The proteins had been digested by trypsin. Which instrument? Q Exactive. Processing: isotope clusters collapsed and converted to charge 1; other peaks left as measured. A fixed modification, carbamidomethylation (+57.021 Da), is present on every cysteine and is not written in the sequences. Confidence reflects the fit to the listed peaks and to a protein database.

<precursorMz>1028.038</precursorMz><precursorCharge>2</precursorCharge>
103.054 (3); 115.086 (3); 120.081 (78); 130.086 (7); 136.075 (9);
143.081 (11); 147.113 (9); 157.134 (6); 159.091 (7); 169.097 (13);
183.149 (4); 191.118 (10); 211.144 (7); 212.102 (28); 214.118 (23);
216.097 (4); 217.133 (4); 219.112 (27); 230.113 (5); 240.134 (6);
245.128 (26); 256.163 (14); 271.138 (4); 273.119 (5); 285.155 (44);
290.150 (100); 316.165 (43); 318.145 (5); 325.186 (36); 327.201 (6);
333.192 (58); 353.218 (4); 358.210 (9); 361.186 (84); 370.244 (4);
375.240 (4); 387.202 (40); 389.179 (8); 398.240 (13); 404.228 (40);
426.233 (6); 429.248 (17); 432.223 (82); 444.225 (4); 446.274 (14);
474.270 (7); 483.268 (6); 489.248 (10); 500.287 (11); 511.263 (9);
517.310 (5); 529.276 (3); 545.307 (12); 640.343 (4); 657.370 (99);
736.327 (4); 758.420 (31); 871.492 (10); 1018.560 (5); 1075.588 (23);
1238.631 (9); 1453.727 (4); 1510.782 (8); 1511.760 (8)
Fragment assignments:
- 290.15: b3+
- 657.37: y5+
- 361.19: b4+
- 432.22: b5+
- 120.08: imm. F
- 333.19: y2+
- 285.16: int. IGN
- 316.17: y2-NH3+
- 404.23: a5+
- 325.19: int. PNL
- 758.42: y6+
- 212.10: int. PN
- 219.11: int. AF
- 1075.59: y9+
- 429.25: y3-NH3+
- 256.16: int. AAI
- 446.27: y3+
- 545.31: b6+
- 143.08: b2+
- 871.49: y7+
- 191.12: int. AF-CO
- 511.26: int. PNLW
- 147.11: y1+
- 136.08: imm. Y
- 1510.78: y13+
- 159.09: imm. W
- 130.09: y1-NH3+
- 426.23: int. LTPN
- 273.12: int. GNT
- 1018.56: y8+
- 517.31: a6+
- 640.34: y5-NH3+
- 216.10: int. NT
- 1453.73: y12+
- 115.09: a2+
ID: AAFAAIGNTYGFLTPNLWK 0.99
PTMs: none
Theoretical neutral mass: 2054.0625 Da
Backbone bonds with an ion: 14 of 18
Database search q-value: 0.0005
Precursor neutral mass: 2054.061 Da
Stretches of unproven order: N8-Y10, P15-N16